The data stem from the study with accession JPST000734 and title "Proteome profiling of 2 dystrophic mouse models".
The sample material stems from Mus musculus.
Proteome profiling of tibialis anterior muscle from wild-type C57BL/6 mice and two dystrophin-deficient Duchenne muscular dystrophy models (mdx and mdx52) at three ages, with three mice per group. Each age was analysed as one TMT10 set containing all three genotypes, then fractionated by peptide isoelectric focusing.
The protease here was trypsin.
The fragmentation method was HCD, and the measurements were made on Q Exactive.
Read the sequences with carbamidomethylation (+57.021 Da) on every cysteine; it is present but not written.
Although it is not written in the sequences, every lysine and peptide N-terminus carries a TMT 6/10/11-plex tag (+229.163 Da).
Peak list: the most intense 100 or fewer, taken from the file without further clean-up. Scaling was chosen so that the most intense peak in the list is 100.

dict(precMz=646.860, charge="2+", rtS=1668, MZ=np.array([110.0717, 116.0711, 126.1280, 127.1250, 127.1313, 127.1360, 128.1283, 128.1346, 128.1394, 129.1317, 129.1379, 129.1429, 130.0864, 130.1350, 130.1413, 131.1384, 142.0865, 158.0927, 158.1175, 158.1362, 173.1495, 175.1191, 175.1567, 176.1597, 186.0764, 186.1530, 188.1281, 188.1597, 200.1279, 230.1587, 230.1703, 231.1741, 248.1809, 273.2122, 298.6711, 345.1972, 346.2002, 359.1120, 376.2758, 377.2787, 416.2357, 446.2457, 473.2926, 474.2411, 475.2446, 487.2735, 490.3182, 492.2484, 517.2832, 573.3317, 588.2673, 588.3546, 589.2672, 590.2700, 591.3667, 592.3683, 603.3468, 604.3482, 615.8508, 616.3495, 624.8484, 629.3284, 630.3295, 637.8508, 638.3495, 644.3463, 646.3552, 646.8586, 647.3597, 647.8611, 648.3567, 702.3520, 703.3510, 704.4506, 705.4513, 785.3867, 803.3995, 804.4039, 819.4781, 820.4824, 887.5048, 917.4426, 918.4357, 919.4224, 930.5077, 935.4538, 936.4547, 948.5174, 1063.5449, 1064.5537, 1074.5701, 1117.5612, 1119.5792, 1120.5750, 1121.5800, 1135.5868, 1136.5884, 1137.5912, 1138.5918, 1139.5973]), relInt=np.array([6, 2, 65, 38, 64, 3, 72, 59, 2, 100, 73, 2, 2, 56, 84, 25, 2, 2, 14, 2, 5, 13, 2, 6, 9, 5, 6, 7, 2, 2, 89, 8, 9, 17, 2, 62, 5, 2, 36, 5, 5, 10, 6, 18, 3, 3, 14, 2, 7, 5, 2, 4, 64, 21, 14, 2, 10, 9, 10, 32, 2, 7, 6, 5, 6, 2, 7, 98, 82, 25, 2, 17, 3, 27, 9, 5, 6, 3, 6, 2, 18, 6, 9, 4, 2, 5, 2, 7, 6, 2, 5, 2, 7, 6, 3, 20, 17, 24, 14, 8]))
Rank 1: DEDLTNK (secure)
Mods: only the fixed ones
Molecular formula: C49[13C]8H95N11[15N]2O20
Explained intensity: 78%
Bonds covered: 6 of 6
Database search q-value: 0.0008
Protein: Inhibitor of nuclear factor kappa-B kinase-interacting protein (Ikbip, Q9DBZ1)
Protein positions: 249-255
Observed mass: 1291.705 Da
Residues whose order the peaks leave open: none
Ions assigned:
126.1280  tag reporter
127.1250  tag reporter
127.1313  tag reporter
127.1360  tag reporter
128.1283  tag reporter
128.1346  tag reporter
128.1394  tag reporter
129.1317  tag reporter
129.1379  tag reporter
129.1429  tag reporter
130.1350  tag reporter
130.1413  tag reporter
131.1384  tag reporter
230.1703  cleaved tag
231.1741  cleaved tag 13C
345.1972  b1
346.2002  b1 13C
376.2758  y1
377.2787  y1 13C
446.2457  a2
473.2926  y2-NH3
474.2411  b2
475.2446  b2 13C
490.3182  y2
589.2672  b3
590.2700  b3 13C
591.3667  y3
592.3683  y3 13C
637.8508  precursor-H2O²⁺
638.3495  precursor-NH3²⁺
646.8586  precursor²⁺
647.3597  precursor²⁺ 13C
647.8611  precursor²⁺ 13C2
648.3567  precursor²⁺ 13C3
702.3520  b4
703.3510  b4 13C
704.4506  y4
705.4513  y4 13C
785.3867  b5-H2O
803.3995  b5
804.4039  b5 13C
819.4781  y5
820.4824  y5 13C
917.4426  b6
930.5077  y6-H2O
948.5174  y6